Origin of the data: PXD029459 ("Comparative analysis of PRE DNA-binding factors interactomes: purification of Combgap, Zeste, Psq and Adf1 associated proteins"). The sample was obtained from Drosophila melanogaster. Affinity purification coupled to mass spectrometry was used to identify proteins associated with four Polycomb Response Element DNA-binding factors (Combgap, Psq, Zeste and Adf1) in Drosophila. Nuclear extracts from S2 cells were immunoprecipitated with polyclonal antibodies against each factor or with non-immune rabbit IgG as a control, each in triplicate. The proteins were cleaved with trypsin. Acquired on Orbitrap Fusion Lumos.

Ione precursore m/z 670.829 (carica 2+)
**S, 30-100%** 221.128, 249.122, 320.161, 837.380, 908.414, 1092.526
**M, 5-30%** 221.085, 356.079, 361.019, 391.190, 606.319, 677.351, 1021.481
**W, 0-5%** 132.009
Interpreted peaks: a(2) = 221.128; b(2) = 249.122; b(3) = 320.161; y(6) = 606.319; y(7) = 677.351; y(8) = 837.380; y(9) = 908.414; y(10) = 1021.481; y(11) = 1092.526
Assignment: TFAIAC(cam)ASGDTVK (99%)
Mods: carbamidomethylation on C6 | Molecular formula: C57H93N15O20S | Share of listed intensity explained: 92% | Measured neutral mass: 1339.643 Da